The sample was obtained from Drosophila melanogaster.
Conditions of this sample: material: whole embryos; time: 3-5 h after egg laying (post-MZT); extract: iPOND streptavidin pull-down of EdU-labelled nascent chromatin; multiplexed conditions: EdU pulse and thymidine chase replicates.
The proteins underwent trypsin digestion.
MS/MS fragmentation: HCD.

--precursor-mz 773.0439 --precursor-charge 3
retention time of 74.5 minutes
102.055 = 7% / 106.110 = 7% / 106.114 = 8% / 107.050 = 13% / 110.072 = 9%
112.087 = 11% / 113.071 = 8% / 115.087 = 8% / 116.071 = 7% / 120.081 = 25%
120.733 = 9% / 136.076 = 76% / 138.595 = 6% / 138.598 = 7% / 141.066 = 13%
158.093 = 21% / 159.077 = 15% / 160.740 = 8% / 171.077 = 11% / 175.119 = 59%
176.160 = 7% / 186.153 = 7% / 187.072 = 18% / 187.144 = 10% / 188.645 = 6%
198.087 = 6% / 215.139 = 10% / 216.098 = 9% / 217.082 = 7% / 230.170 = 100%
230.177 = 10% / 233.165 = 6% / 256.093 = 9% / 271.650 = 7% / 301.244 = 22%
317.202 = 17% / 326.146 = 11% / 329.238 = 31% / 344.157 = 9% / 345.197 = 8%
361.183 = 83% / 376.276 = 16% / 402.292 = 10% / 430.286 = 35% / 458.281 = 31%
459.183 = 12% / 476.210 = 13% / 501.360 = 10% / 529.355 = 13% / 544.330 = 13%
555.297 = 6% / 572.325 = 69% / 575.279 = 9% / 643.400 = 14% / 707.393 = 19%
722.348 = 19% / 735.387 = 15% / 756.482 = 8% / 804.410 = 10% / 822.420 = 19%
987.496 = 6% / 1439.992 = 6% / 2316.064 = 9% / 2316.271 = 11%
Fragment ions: {"Imm-E": 102.055, "Imm-R-NH3": 112.087, "Imm-F": 120.081, "Imm-Y": 136.076, "int. TG-H2O": 141.066, "y1-NH3+": 158.093, "int. TG": 159.077, "y1+": 175.119, "int. DA": 187.072, "int. TL-CO": 187.144, "int. NT-H2O": 198.087, "int. TL": 215.139, "int. NT": 216.098, "int. TD": 217.082, "tag ion": 230.170, "a1+": 301.244, "b1+": 329.238, "y3-NH3+": 344.157, "y3+": 361.183, "a2+": 430.286, "b2+": 458.281, "y4-NH3+": 459.183, "y4+": 476.210, "a3+": 544.330, "b3-NH3+": 555.297, "b3+": 572.325, "y5+": 575.279, "a4+": 707.393, "y6+": 722.348, "b4+": 735.387, "b5-H2O+": 804.410, "b5+": 822.420}
Best match: (+229.16)-VENYSTGTDANTLFVDGER
Match probability: 99%
Monoisotopic mass: 2316.1073 Da | Matched intensity: 73% | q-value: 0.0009 | Taxon: Drosophila melanogaster | Precursor neutral mass: 2316.110 Da | Order taken from the database: T6-L13, G17-E18